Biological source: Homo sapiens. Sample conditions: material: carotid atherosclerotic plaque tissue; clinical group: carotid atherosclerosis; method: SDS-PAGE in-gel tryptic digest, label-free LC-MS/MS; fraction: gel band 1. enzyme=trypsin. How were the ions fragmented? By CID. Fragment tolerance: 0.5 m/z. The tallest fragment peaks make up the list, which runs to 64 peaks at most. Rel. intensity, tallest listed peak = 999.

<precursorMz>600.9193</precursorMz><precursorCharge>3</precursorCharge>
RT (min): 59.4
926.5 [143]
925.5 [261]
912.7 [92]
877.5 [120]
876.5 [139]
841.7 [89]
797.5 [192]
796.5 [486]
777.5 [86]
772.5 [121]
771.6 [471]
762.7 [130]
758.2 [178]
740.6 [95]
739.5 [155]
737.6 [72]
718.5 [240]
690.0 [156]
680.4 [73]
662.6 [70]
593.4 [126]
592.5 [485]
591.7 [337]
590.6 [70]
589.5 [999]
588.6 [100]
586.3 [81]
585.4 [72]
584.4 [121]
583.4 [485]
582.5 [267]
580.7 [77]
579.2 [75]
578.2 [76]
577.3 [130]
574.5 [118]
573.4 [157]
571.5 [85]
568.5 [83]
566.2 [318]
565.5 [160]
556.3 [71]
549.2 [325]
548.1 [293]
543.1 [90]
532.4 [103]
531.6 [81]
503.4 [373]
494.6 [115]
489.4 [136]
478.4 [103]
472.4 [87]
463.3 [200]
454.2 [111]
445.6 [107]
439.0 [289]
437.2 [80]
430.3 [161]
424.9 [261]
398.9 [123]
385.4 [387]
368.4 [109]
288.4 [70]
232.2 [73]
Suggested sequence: C[+57.0215]VC[+57.0215]KDNVEGFNC[+71.0371]ER [70%]; alternatively something else [30%]
Annotated peaks: y3 = 478.4 | y4 = 592.5 | y5 = 739.5 | y6 = 796.5 | y6^2 = 398.9 | y7 = 925.5 | y7^2 = 463.3 | y12^2 = 771.6 | b6 = 777.5 | b7 = 876.5 | b7^2 = 439.0 | b8^2 = 503.4 | b11^2 = 662.6 | a2 = 232.2 | y4+i = 593.4 | y5+i = 740.6 | y6+i = 797.5 | y7+i = 926.5